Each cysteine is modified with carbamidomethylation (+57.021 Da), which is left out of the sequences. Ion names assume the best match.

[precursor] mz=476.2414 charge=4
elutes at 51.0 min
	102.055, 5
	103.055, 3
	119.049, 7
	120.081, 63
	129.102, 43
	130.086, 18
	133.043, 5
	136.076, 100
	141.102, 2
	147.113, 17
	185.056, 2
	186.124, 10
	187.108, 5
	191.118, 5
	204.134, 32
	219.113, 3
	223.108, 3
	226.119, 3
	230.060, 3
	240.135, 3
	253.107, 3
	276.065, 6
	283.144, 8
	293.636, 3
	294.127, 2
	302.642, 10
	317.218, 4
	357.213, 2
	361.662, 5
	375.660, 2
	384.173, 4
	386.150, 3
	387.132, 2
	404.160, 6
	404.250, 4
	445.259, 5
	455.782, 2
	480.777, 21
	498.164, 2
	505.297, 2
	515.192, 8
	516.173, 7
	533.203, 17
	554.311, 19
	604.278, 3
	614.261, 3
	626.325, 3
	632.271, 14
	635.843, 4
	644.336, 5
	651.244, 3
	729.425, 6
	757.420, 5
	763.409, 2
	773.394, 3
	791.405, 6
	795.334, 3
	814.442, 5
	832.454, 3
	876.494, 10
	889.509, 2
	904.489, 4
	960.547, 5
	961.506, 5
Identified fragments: 147.113 y1+ +K; 204.134 y2+ +G; 317.218 y3+ +L; 404.250 y4+ +S; 505.297 y5+ +T; 889.509 y8+ +ERV; 445.259 y8++; 960.547 y9+ +A; 480.777 y9++; 554.311 y10++ +F; 635.843 y11++ +Y; 276.065 b2+ +CD; 404.160 b3+ +K; 533.203 b4+ +E; 632.271 b5+ +V; 795.334 b6+ +Y; 129.102 y1-H2O+; 130.086 y1-NH3+; 186.124 y2-H2O+; 187.108 y2-NH3+; 386.150 b3-H2O+; 387.132 b3-NH3+; 515.192 b4-H2O+; 516.173 b4-NH3+; 614.261 b5-H2O+; 133.043 a1+; 604.278 a5+; 191.118 int. FA-CO; 219.113 int. FA; 357.213 int. KEV; 102.055 E immonium; 120.081 F immonium; 136.076 Y immonium
Assignment: CDKEVYFAERVTSLGK
Match confidence: near certain, 99%
Monoisotopic mass: 1900.9353 Da | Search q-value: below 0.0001 | Neutral mass: 1900.936 Da | Order not fixed by the main ion series: C1-D2, E9-V11

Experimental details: Sample source (organism): Mus musculus. Experimental condition: fraction: SAX fraction pH 3. Cleaved with trypsin. Method used for fragmentation: HCD.